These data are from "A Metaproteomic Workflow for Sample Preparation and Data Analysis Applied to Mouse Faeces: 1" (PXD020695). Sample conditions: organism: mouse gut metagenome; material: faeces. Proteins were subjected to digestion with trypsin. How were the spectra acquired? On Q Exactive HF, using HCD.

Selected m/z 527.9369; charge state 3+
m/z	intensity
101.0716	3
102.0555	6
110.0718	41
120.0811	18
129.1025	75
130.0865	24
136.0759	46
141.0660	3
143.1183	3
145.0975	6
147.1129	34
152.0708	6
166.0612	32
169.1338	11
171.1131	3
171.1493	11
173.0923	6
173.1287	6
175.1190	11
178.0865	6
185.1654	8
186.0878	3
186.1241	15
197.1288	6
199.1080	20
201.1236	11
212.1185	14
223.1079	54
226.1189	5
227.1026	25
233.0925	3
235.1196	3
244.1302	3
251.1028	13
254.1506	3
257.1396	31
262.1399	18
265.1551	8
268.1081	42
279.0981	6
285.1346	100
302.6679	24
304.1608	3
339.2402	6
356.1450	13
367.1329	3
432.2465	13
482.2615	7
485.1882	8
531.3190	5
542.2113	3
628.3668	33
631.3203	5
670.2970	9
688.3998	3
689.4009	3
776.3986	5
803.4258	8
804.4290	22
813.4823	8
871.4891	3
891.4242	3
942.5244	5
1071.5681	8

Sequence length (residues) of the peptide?
Residues: 14.

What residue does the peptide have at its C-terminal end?
That is lysine (K).

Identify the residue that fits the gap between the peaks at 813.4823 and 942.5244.
The step is 129.0421; glutamate (E) has residue mass 129.0426 and matches it.

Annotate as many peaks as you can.
102.0555 is imm. E; 110.0718 is imm. H; 120.0811 is imm. F; 129.1025 is y1-H2O; 130.0865 is y1-NH3; 147.1129 is y1; 244.1302 is y2-H2O; 254.1506 is internal PVG; 257.1396 is a2; 262.1399 is y2; 285.1346 is b2; 356.1450 is internal PEE; 432.2465 is y4; 482.2615 is internal PVGID; 485.1882 is internal PEEE; 531.3190 is y5; 542.2113 is internal PEEEG; 628.3668 is y6; 813.4823 is y8; 942.5244 is y9; 1071.5681 is y10

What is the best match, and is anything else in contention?
1. FHPEEEGKPVGIDK [high]

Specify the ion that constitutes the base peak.
Assignment for m/z 285.1346: b2, i.e. the first 2 residues (FH), charge 1+.

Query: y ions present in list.
y1, y2, y4, y5, y6, y8, y9 and y10.

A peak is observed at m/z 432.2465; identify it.
The signal at m/z 432.2465 corresponds to y4, namely the last 4 residues (GIDK), charge 1+.